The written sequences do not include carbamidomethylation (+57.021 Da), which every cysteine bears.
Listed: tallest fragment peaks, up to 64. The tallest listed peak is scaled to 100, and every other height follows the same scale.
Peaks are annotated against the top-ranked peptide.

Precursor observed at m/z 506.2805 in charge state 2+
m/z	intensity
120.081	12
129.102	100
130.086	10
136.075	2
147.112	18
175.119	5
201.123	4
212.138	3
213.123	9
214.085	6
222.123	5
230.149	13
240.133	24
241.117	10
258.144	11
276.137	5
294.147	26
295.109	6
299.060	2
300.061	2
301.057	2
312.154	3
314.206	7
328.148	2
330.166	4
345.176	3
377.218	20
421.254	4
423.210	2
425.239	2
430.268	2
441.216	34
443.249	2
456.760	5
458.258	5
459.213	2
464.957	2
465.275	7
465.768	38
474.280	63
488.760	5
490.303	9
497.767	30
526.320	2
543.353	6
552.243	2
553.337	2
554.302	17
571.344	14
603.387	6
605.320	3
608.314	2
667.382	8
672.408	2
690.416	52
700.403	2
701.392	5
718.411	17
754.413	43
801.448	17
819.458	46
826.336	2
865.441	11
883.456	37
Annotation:
y1-H2O: 129.10
precursor-CH4SO 2+: 474.28
a6: 690.42
y7-CH4SO: 819.46
y6: 754.41
y7: 883.46
y3: 441.22
precursor-NH3 2+: 497.77
y2: 294.15
b2-H2O: 240.13
y3-CH4SO: 377.22
y1: 147.11
b7-CH4SO: 801.45
y4: 554.30
b6: 718.41
b5: 571.34
a2: 230.15
imm. F: 120.08
b7: 865.44
b2: 258.14
b2-NH3: 241.12
y1-NH3: 130.09
y4-CH4SO: 490.30
y5: 667.38
SLI internal: 314.21
y5-CH4SO: 603.39
FM[Oxidation] internal: 295.11
b4: 458.26
y2-H2O: 276.14
ESL internal: 330.17
SL internal: 201.12
ESL-H2O internal: 312.15
b3: 345.18
b6-H2O: 700.40
b3-NH3: 328.15
a4: 430.27
b5-H2O: 553.34
ESLI internal: 443.25
Candidates:
  KESLIFM[Oxidation]K (99%)
Formula: C46H78N10O13S
Calculated mass: 1010.5471 Da
Precursor error: -0.6 ppm
Bond coverage: 7 of 7
Measured neutral mass: 1010.546 Da
Order taken from the database: none

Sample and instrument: Taxonomy: Homo sapiens. Method used for fragmentation: HCD.